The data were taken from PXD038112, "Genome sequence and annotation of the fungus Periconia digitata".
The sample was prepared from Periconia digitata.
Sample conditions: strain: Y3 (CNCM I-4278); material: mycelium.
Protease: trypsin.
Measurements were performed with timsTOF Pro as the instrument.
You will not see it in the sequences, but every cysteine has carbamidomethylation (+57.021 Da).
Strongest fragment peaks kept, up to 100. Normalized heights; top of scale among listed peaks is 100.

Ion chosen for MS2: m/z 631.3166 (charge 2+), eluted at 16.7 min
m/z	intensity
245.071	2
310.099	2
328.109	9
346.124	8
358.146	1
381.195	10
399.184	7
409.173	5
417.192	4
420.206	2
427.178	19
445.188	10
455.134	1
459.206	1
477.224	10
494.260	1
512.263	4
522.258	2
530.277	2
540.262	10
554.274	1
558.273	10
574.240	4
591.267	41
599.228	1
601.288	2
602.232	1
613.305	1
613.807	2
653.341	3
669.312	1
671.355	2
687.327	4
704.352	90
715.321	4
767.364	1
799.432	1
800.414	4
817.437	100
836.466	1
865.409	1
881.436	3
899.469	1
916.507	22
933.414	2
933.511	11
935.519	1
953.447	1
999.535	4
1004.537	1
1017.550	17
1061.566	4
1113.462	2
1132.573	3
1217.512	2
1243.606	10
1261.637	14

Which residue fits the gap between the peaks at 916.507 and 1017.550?
The residue matching the gap of 101.043 is threonine (T), residue mass 101.048.

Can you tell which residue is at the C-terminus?
K (lysine).

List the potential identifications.
1. EDTVILNGEGSK (prob. 99%)

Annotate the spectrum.
245.071 b2
328.109 b3-H2O
346.124 b3
417.192 a4
420.206 y4
427.178 b4-H2O
445.188 b4
477.224 y5
530.277 a5
540.262 b5-H2O
558.273 b5
574.240 y6-NH3
591.267 y6
653.341 b6-H2O
671.355 b6
687.327 y7-NH3
704.352 y7
799.432 y8-H2O
800.414 y8-NH3
817.437 y8
899.469 y9-NH3
916.507 y9
953.447 b9-H2O
999.535 y10-H2O
1017.550 y10
1132.573 y11

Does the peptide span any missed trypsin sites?
Zero.